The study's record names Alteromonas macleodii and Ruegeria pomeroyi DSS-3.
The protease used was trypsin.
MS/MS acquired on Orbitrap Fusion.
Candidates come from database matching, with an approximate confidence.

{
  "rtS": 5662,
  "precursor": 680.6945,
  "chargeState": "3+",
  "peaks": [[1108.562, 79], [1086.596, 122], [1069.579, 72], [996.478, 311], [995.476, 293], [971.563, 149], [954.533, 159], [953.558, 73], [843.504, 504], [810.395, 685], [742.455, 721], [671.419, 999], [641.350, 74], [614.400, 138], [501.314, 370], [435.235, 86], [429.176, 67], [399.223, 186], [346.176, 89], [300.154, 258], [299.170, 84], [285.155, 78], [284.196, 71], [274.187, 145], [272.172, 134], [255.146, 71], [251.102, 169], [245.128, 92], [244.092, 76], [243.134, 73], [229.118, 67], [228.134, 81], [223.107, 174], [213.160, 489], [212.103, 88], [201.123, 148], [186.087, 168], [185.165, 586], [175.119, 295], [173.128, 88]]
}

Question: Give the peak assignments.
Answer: 175.119 = y1 +R, 274.187 = y2 +V, 501.314 = y4 +NI, 614.400 = y5 +I, 671.419 = y6 +G, 742.455 = y7 +A, 843.504 = y8 +T, 971.563 = y9 +Q, 1086.596 = y10 +D, 213.160 = b2 +VL, 284.196 = b3 +A, 399.223 = b4 +D, 641.350 = b6 +LE, 953.558 = y9-H2O, 954.533 = y9-NH3, 185.165 = a2, 186.087 = internal-AN, 201.123 = internal-DL-CO, 228.134 = internal-IN, 229.118 = internal-DL, 243.134 = internal-LE, 244.092 = internal-DQ, 285.155 = internal-GIN, 300.154 = internal-LAD

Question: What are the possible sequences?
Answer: VLADLEGANADQTAGINIVR - 0.99
Another precursor seems to contribute: YSIGQPFMYPR, 2+, precursor 679.83. Ions: 251.102 = b2, 272.172 = y2, 435.235 = y3, 810.395 = y6, 995.476 = y8, 1108.562 = y9